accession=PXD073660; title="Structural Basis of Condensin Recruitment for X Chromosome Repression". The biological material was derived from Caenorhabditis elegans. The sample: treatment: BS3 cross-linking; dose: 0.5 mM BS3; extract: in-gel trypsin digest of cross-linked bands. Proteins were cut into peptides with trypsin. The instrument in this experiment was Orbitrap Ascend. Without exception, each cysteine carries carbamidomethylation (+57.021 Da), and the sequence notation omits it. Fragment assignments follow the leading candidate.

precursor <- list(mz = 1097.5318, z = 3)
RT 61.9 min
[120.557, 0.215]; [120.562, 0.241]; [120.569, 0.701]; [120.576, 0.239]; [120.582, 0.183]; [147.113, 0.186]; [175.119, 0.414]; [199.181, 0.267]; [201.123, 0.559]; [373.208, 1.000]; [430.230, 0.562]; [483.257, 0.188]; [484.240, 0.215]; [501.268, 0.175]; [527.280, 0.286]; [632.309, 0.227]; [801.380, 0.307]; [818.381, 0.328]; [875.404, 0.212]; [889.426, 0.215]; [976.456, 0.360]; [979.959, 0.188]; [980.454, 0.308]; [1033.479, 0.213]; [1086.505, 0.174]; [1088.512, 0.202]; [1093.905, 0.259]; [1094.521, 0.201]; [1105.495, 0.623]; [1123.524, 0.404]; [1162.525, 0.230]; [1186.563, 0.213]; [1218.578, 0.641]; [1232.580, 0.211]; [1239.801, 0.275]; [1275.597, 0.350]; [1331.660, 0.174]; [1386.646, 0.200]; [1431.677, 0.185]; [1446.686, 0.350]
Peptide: no reliable match